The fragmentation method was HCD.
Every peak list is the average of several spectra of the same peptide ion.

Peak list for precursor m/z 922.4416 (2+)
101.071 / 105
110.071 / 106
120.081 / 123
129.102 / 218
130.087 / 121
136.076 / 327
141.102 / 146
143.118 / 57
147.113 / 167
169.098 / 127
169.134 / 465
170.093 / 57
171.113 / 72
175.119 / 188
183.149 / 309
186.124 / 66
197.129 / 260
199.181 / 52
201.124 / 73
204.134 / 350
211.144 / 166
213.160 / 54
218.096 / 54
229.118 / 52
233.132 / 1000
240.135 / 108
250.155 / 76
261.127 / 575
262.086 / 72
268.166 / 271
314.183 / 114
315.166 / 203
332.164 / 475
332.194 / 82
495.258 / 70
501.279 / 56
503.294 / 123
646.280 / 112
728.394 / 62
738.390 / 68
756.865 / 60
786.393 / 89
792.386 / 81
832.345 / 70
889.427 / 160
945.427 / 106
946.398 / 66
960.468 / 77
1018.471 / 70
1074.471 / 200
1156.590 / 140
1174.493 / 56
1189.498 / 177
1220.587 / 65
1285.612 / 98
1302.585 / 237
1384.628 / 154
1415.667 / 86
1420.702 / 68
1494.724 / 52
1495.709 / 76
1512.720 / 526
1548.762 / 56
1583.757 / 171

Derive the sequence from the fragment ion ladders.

Precursor neutral mass is 1842.869 Da (m/z 922.4416, charge state 2+).

The y ions, taken from the C-terminus, build up from water plus a proton (19.018):
y1 147.113: +128.095 = K
y2 204.134: +57.021 = G
y3 332.194: +128.060 = Q
y4 495.258: +163.064 = Y
y? 832.345: +337.087 = a stretch that the mass alone does not identify
y? 945.427: +113.082 = L/I
y? 1074.471: +129.044 = E
y? 1189.498: +115.027 = D
y? 1302.585: +113.087 = L/I
y? 1415.667: +113.082 = L/I
y? 1583.757: +168.090 = possibly A + P
What remains between the final y ion and the whole peptide (MH+)? 260.12 = possibly L/I + M(+15.99), or P + Y

Stepping through the b ions from the N-terminus, beginning from a proton (1.007):
b2 261.127: +260.120 = possibly L/I + M(+15.99), or P + Y
b3 332.164: +71.037 = A
b? 1220.587: +888.423 = a stretch that the mass alone does not identify

Joining the ladders at b 332.164 and y 1415.667: 97.05 = P
Joining the ladders at b 1220.587 and y 832.345: 208.05 = a stretch that the mass alone does not identify
Joining the ladders at b 1220.587 and y 495.258: 129.04 = E

Together the steps give <gap 260.120>APLLDEL<gap 208.05>EYQGK, with each open stretch written as its mass. Leu and Ile weigh the same, so both are written L.

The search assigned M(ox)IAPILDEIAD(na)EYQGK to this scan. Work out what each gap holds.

The gap of 260.120 is M(ox)I, calculated 260.119.
The gap of 208.05 is AD(na), calculated 208.046.
Total: 1842.869 Da calculated, 1842.869 Da from the precursor.

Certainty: firm, 99%
Identified fragments:
a2: 233.13
b2: 261.13
b3: 332.16
y2: 204.13
immonium Y: 136.08
int PI-CO: 183.15
b3-CH4SO: 268.17
b2-CH4SO: 197.13
y11: 1302.59
y1-H2O: 129.10
y3-NH3: 315.17
y9: 1074.47
y10: 1189.50
y14: 1583.76
y1: 147.11
int PI: 211.14
int AP-CO: 141.10
b11-CH4SO: 1156.59
int AP: 169.10
y1-NH3: 130.09
y3-H2O: 314.18
y8: 945.43
immonium Q: 101.07
b12-CH4SO: 1285.61
y12: 1415.67
y3: 332.19
y14++: 792.39
int LD-CO: 201.12
y7: 832.35
y4: 495.26
y2-H2O: 186.12
b11: 1220.59
y13++: 756.87
int LD: 229.12